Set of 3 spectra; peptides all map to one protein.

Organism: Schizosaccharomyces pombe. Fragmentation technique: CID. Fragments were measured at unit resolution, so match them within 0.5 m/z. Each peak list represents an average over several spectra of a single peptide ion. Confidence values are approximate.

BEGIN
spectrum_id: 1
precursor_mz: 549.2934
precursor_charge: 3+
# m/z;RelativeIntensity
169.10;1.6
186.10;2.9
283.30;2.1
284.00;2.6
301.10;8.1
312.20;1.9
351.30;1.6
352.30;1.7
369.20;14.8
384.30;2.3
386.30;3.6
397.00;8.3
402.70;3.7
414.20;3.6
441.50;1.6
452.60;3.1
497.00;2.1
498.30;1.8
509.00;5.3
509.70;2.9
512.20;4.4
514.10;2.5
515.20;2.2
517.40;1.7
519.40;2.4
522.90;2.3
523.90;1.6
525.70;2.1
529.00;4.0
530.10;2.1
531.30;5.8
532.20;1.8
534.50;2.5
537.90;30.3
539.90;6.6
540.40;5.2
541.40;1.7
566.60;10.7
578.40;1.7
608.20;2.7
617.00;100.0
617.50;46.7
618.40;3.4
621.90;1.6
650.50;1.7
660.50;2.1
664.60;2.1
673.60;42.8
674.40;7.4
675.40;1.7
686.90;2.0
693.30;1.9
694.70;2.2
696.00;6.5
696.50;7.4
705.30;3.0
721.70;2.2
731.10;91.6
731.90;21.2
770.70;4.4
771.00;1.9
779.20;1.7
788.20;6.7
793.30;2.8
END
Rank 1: ANDITDIVILHEHR
Reliability: almost certain, 99%
Assigned peaks:
509.00,y8 2+
566.60,y9 2+
617.00,y10 2+
673.60,y11 2+
731.10,y12 2+
186.10,b2
301.10,b3
414.20,b4
397.00,b4-NH3

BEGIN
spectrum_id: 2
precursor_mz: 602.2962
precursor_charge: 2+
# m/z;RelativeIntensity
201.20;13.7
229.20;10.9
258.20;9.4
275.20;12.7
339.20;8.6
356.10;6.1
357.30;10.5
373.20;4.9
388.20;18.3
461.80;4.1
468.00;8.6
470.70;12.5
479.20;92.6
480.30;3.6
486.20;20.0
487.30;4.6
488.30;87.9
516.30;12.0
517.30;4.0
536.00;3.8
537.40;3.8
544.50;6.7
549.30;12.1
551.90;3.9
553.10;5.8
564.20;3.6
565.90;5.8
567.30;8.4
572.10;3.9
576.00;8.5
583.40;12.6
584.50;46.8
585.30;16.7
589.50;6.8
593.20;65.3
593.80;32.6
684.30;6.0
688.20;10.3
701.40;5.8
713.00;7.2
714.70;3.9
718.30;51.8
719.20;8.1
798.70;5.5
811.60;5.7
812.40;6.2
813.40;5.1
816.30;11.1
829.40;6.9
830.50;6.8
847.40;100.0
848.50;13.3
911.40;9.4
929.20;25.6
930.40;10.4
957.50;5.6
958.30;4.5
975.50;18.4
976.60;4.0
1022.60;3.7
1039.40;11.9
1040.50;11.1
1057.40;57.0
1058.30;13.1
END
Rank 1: DLQEDSQLQK
Reliability: almost certain, 99%
Assigned peaks:
275.20,y2
388.20,y3
516.30,y4
718.30,y6
847.40,y7
975.50,y8
488.30,y8 2+
229.20,b2
357.30,b3
486.20,b4
688.20,b6
816.30,b7
1057.40,b9
258.20,y2-NH3
701.40,y6-NH3
829.40,y7-H2O
957.50,y8-H2O
479.20,y8-H2O 2+
339.20,b3-H2O
911.40,b8-H2O
1039.40,b9-H2O
201.20,a2
593.20,parent-H2O 2+
487.30,b4 iso1
517.30,y4 iso1
719.20,y6 iso1
848.50,y7 iso1
976.60,y8 iso1
1058.30,b9 iso1

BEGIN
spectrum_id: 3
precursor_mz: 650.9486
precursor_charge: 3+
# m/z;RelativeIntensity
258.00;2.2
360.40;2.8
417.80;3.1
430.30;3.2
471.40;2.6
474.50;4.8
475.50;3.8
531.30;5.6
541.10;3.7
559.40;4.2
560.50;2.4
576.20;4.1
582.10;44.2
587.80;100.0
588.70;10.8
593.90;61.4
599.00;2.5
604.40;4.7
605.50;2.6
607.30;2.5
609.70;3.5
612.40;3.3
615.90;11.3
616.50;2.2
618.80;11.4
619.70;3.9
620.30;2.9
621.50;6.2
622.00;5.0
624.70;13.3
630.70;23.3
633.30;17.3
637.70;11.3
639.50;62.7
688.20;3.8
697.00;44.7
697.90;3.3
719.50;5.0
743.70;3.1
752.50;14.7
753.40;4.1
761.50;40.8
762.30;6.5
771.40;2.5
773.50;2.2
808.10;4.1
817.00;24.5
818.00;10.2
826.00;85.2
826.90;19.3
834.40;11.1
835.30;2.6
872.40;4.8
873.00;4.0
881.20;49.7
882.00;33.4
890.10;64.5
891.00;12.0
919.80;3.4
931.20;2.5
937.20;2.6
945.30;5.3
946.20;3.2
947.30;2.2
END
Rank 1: ATQEETETNLDDEYHR
Reliability: almost certain, 99%
Assigned peaks:
604.40,y4
834.40,y6
582.10,y9 2+
697.00,y11 2+
761.50,y12 2+
826.00,y13 2+
890.10,y14 2+
593.90,y14 3+
430.30,b4
752.50,y12-H2O 2+
817.00,y13-H2O 2+
637.70,y10-H2O 2+ or y10-NH3 2+
835.30,y6 iso1

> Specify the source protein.
U3 small nucleolar ribonucleoprotein protein imp4 (imp4, O13823).

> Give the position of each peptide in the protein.
DLQEDSQLQK (45-54), ATQEETETNLDDEYHR (63-78), ANDITDIVILHEHR (131-144).

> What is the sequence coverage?
A total of 40 of 289 residues (14%).